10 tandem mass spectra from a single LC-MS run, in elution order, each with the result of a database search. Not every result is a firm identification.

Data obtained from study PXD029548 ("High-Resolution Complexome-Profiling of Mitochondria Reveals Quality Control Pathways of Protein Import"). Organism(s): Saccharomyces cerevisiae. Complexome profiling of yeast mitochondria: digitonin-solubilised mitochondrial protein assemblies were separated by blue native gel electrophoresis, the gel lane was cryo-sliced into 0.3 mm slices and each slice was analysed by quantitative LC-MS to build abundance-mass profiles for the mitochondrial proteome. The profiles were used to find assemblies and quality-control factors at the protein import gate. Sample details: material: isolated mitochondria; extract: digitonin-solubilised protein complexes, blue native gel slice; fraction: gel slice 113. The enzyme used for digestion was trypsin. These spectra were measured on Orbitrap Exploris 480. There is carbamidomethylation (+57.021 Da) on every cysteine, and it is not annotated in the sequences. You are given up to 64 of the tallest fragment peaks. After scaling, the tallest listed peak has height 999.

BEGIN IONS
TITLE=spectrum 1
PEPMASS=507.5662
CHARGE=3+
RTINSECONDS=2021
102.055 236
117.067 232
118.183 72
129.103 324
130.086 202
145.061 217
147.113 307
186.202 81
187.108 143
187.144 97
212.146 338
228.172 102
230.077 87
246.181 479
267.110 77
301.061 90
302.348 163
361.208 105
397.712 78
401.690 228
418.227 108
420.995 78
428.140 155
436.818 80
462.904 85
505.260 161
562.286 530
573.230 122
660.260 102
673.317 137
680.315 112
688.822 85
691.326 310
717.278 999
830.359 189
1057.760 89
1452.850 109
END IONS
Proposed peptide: GSS[Formyl]ARDDIEGSGDVK
Probability: 0.75
Lower-ranked matches: [Formyl]-GSSARDDIEGSGDVK [0.10]
Protein's organism: Saccharomyces cerevisiae
Annotated peaks, taking the likeliest candidate:
102.06,immonium E
117.07,a(2)
129.10,y(1)-H2O
130.09,y(1)-NH3
145.06,b(2)
147.11,y(1)
228.17,y(2)-H2O
246.18,y(2)
361.21,y(3)
418.23,y(4)
505.26,y(5)
562.29,y(6)
673.32,y(7)-H2O
680.32,y(13)-NH3²⁺
688.82,y(13)²⁺
691.33,y(7)
717.28,b(7)
830.36,b(8)

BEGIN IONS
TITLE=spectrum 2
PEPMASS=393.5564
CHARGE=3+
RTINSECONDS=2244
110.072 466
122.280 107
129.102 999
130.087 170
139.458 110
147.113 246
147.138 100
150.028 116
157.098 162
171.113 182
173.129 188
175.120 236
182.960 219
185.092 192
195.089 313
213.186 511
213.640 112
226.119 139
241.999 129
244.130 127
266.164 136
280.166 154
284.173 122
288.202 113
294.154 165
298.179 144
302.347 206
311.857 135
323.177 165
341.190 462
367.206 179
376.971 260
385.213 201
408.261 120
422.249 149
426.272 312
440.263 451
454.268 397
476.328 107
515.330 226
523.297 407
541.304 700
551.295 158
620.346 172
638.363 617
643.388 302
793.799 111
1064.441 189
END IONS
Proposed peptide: KPSIS[Formyl]PTVGHK
Probability: 0.55
Lower-ranked matches: [Formyl]-KPSISPTVGHK [0.30]
Protein's organism: Saccharomyces cerevisiae
Annotated peaks, taking the likeliest candidate:
110.07,immonium H
129.10,y(1)-H2O
130.09,y(1)-NH3
147.11,y(1)
157.10,b(3)²⁺
213.64,b(4)²⁺
266.16,y(2)-H2O
280.17,int. PSI-H2O
284.17,y(2)
294.15,int. VGH
298.18,int. PSI
341.19,y(3)
408.26,b(4)-H2O
422.25,y(4)-H2O
426.27,b(4)
440.26,y(4)
523.30,b(5)-H2O
541.30,b(5)
620.35,b(6)-H2O

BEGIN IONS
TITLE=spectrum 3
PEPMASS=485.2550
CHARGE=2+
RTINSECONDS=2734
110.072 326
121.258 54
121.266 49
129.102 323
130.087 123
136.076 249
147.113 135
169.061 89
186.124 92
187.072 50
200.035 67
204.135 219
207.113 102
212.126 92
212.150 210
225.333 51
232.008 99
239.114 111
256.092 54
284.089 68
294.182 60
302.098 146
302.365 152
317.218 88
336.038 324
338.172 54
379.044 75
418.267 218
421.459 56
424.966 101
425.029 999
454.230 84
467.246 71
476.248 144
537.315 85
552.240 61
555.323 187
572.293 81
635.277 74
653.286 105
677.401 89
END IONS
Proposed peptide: [Formyl]-TGDIHTLGK
Probability: 0.85
Lower-ranked matches: none
Chemical formula: C41H68N12O15 | Explained intensity: 44% | Protein's organism: Saccharomyces cerevisiae
Annotated peaks:
110.07,immonium H
129.10,y(1)-H2O
130.09,y(1)-NH3
147.11,y(1)
169.06,b(2)-H2O
186.12,y(2)-H2O
187.07,b(2)
204.14,y(2)
284.09,b(3)-H2O
302.10,b(3)
317.22,y(3)
418.27,y(4)
476.25,precursor-H2O²⁺
537.32,y(5)-H2O
552.24,b(5)
555.32,y(5)
635.28,b(6)-H2O
653.29,b(6)

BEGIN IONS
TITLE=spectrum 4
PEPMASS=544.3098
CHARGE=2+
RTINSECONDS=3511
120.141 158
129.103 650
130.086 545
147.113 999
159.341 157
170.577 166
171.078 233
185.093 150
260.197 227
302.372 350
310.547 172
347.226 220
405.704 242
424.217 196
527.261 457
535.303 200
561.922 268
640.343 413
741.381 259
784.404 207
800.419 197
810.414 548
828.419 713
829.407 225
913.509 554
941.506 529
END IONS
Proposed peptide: [Formyl]-VRDQITSLK
Probability: 0.85
Lower-ranked matches: none
Chemical formula: C46H82N14O16 | Explained intensity: 73% | Protein's organism: Saccharomyces cerevisiae
Annotated peaks:
129.10,y(1)-H2O
130.09,y(1)-NH3
147.11,y(1)
260.20,y(2)
347.23,y(3)
405.70,b(7)-H2O²⁺
527.26,b(4)
535.30,precursor-H2O²⁺
640.34,b(5)
741.38,b(6)
810.41,b(7)-H2O
828.42,b(7)
913.51,a(8)
941.51,b(8)

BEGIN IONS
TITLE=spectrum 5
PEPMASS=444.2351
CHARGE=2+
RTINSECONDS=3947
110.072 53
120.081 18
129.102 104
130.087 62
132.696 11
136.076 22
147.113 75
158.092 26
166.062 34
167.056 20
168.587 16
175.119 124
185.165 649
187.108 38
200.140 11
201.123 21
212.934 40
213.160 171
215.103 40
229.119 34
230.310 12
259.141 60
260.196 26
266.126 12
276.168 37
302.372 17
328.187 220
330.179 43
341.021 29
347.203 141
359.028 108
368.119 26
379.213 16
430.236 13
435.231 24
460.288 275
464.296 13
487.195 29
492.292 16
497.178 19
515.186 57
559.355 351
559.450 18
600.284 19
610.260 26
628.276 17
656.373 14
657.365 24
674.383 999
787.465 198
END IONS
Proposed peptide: [Formyl]-HSDFLLK
Probability: 0.40
Lower-ranked matches: none
Annotated peaks:
110.07,immonium H
120.08,immonium F
129.10,y(1)-H2O
130.09,y(1)-NH3
147.11,y(1)
166.06,b(1)
260.20,y(2)
368.12,b(3)
435.23,precursor-H2O²⁺
487.20,a(4)
497.18,b(4)-H2O
515.19,b(4)
610.26,b(5)-H2O
628.28,b(5)

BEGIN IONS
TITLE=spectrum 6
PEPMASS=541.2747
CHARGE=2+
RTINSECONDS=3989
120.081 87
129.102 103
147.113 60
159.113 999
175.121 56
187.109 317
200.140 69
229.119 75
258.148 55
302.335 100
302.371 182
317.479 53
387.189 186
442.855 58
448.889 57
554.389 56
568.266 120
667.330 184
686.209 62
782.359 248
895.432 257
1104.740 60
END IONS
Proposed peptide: SVIDVYT[Formyl]EK
Probability: 0.90
Lower-ranked matches: none
Chemical formula: C48H76N10O18 | Explained intensity: 76% | Protein's organism: Saccharomyces cerevisiae
Annotated peaks:
129.10,y(1)-H2O
147.11,y(1)
159.11,a(2)
187.11,b(2)
229.12,int. ID
258.15,y(2)-H2O
387.19,y(3)-H2O
568.27,y(4)
667.33,y(5)
782.36,y(6)
895.43,y(7)

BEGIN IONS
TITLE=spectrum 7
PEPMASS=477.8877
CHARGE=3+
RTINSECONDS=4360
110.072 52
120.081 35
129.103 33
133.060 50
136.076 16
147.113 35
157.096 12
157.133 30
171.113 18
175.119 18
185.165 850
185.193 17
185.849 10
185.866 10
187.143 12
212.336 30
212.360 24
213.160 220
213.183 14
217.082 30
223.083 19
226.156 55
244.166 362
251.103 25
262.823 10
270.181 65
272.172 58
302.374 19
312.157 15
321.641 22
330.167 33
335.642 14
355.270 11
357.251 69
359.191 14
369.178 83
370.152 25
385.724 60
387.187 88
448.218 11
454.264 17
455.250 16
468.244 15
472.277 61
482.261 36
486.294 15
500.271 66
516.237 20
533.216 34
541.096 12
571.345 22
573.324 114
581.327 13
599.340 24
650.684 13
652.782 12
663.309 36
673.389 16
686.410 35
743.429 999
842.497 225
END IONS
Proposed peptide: [Formyl]-GHFYHVFDEPR
Probability: 0.35
Lower-ranked matches: none
Annotated peaks:
110.07,immonium H
120.08,immonium F
136.08,immonium Y
175.12,y(1)
223.08,b(2)
272.17,y(2)
335.64,b(5)²⁺
370.15,b(3)
516.24,y(4)
533.22,b(4)
663.31,y(5)

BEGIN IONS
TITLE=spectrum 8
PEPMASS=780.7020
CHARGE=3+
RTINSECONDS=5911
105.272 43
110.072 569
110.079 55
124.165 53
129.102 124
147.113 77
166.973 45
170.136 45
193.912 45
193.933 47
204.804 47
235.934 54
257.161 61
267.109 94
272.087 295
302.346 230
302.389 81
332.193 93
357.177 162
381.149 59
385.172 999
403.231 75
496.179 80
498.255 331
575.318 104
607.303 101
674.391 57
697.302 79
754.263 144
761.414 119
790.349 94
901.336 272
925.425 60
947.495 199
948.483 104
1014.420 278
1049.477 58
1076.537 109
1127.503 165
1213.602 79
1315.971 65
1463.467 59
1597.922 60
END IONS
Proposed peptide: [Formyl]-NTHDEEFLIHEWSVTAAGQK
Probability: 0.70
Lower-ranked matches: NT[Formyl]HDEEFLIHEWSVTAAGQK [0.10]
Protein's organism: Saccharomyces cerevisiae
Annotated peaks, taking the likeliest candidate:
110.07,immonium H
129.10,y(1)-H2O
147.11,y(1)
257.16,y(2)-H2O
267.11,int. HE
332.19,y(3)
381.15,b(3)
403.23,y(4)
496.18,b(4)
575.32,y(6)
607.30,y(11)²⁺
674.39,y(7)
697.30,b(11)²⁺
754.26,b(6)
761.41,y(8)
790.35,b(12)²⁺
901.34,b(7)
947.50,y(9)
1014.42,b(8)
1076.54,y(10)
1127.50,b(9)
1213.60,y(11)

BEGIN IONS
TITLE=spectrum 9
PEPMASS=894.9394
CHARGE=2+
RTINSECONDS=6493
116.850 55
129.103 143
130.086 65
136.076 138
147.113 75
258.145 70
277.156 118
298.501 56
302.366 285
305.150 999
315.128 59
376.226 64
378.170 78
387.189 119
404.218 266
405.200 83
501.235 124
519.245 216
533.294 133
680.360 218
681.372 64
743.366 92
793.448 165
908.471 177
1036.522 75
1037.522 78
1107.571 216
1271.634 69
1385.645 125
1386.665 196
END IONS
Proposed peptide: [Formyl]-YLVDYAQDLFKEEK
Probability: 0.85
Lower-ranked matches: none
Chemical formula: C83H121N17O27 | Explained intensity: 81% | Protein's organism: Saccharomyces cerevisiae
Annotated peaks:
129.10,y(1)-H2O
130.09,y(1)-NH3
136.08,immonium Y
147.11,y(1)
258.15,y(2)-H2O
277.16,a(2)
305.15,b(2)
315.13,int. AQD
376.23,a(3)
387.19,y(3)-H2O
404.22,b(3)
405.20,y(3)
501.24,b(4)-H2O
519.25,b(4)
533.29,y(4)
680.36,y(5)
793.45,y(6)
908.47,y(7)
1036.52,y(8)
1037.52,y(8) isotope
1107.57,y(9)
1385.65,y(11)

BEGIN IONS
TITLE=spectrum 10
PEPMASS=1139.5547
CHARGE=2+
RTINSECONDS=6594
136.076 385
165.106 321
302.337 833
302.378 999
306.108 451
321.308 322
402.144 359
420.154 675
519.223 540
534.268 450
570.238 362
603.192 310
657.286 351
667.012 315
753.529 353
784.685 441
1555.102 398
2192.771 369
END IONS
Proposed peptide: [Formyl]-NYNVSLVNVLNLEDEPFDR
Probability: 0.40
Lower-ranked matches: none
Annotated peaks:
136.08,immonium Y
306.11,b(2)
402.14,b(3)-H2O
420.15,b(3)
519.22,b(4)
534.27,y(4)